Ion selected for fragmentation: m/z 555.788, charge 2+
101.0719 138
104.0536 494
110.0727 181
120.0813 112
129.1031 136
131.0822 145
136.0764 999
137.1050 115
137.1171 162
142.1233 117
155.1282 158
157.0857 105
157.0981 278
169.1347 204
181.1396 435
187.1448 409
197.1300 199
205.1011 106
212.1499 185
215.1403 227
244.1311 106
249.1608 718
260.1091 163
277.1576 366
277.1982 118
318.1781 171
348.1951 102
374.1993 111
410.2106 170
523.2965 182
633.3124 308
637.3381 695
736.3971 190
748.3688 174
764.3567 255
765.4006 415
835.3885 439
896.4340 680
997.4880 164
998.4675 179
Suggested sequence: LTMQNLNDR(+6.02)
Confidence: likely
Close rivals: ITMQNLNDR(+6.02) [unlikely]
These differ only by I and L, which have the same mass.
Fragment assignments for the first candidate:
ion	m/z
y5	637.3381
y7	896.4340
Imm-M	104.0536
y1	181.1396
y6	765.4006
a2	187.1448
b2	215.1403
b2-18	197.1300
y4	523.2965
y6-17	748.3688
y3	410.2106
y8	997.4880
internal-MQ	260.1091
Imm-Q	101.0719
y6-18(2+)	374.1993

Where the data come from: Biological source: Homo sapiens. Gastric cancer cell lysates mixed with a heavy SILAC-labelled reference proteome, digested, peptides fractionated, and fractions analysed by LC-MS/MS on a Q Exactive. Experimental condition: strain: SNU-16; material: cells; health: stomach cancer; fraction: fraction 6. The digesting enzyme was trypsin. Instrument: Q Exactive (fragmentation by HCD).